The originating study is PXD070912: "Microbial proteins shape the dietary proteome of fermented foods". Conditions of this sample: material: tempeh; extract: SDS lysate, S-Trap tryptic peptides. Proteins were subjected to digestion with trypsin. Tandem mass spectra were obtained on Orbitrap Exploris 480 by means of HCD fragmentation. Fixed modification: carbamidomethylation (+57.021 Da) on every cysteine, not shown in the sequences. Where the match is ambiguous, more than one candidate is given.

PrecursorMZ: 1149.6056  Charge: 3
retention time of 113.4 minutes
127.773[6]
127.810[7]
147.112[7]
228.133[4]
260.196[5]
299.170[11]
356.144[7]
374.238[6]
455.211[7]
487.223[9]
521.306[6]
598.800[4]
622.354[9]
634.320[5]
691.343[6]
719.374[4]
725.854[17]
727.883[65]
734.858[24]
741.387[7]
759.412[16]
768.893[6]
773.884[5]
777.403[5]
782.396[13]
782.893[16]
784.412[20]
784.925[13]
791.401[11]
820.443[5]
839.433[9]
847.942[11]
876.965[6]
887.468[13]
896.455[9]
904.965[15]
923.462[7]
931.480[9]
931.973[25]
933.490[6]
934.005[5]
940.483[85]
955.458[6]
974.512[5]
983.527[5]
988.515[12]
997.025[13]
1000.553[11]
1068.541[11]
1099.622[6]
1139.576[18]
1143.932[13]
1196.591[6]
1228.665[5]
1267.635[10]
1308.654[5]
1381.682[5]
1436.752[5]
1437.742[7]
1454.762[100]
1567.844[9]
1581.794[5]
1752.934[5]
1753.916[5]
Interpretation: TNDRPSIGNLAGANSLLNALPEEVIQHTFNLK
Match confidence: 0.99
Could also be: none
Mods: none
Formula: C150H244N44O49
Explained intensity: 87%
Bonds covered: 23 of 31
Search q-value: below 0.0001
Order not fixed by the main ion series: T1-R4, P5-N9, P21-E22
Explained peaks:
147.112	y1
228.133	NL internal
260.196	y2
299.170	NLA internal
356.144	PEE internal
374.238	y3
455.211	PEEV internal
487.223	b4
521.306	y4
598.800	b12^2+
622.354	y5
634.320	b13^2+
691.343	b14^2+
719.374	y12-NH3^2+
725.854	b15-H2O^2+
727.883	y12^2+
734.858	b15^2+
759.412	y6
782.396	b16-H2O^2+
782.893	b16-NH3^2+
791.401	b16^2+
839.433	b17-NH3^2+
847.942	b17^2+
876.965	y15^2+
887.468	y7
896.455	b18-NH3^2+
904.965	b18^2+
931.480	b19-H2O^2+
931.973	b19-NH3^2+
940.483	b19^2+
955.458	b9
983.527	y8-NH3
988.515	b20-NH3^2+
997.025	b20^2+
1000.553	y8
1068.541	b10
1099.622	y9
1139.576	b11
1143.932	p-NH3^3+
1196.591	b12
1228.665	y10
1267.635	b13
1381.682	b14
1436.752	y12-H2O
1437.742	y12-NH3
1454.762	y12
1567.844	y13
1581.794	b16
1752.934	y15